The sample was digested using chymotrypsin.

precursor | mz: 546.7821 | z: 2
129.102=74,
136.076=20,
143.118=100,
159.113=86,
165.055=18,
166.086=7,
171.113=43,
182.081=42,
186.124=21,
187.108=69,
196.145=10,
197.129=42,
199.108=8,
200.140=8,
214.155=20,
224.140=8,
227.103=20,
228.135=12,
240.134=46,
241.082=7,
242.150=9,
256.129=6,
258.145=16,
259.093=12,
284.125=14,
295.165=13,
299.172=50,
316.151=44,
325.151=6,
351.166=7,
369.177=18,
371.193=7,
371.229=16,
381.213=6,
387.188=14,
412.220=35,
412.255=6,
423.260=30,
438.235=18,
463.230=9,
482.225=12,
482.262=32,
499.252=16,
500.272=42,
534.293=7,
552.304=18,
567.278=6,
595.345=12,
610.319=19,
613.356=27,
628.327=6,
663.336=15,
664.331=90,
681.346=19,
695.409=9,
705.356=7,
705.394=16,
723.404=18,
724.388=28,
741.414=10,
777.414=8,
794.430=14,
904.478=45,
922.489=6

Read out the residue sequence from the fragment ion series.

The neutral mass is 1091.550 Da for the 2+ precursor at m/z 546.7821.

y fragments, read from the C-terminus, starting with one water and one proton (19.018):
y1 166.086: +147.068 = F
y3 381.213: +215.127 = a mass that would fit K + S
y4 438.235: +57.022 = G
y5 567.278: +129.043 = E
y6 664.331: +97.053 = P
y7 777.414: +113.083 = L/I
What remains between the final y ion and the whole peptide (MH+)? 315.14 = a gap, not read here

b-ion ladder, read starting at the N-terminus, from a single proton (1.007):
b2 187.108: +186.101 = a mass that would fit S + V
b3 316.151: +129.043 = E

These steps get as far as [186.101]ELPEG[215.127]F, leaving the gaps open. L is written for L/I.

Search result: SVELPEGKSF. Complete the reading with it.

186.101 = SV (calculated 186.100)
215.127 = KS (calculated 215.127)
Peptide mass: 1091.550 Da (calculated).

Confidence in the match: very strong, 99%
Annotation: 159.11 [a2], 166.09 [y1], 187.11 [b2], 284.13 [internal-PEG], 316.15 [b3], 381.21 [y3], 412.22 [internal-PEGK], 438.24 [y4], 499.25 [internal-PEGKS], 567.28 [y5], 664.33 [y6], 777.41 [y7]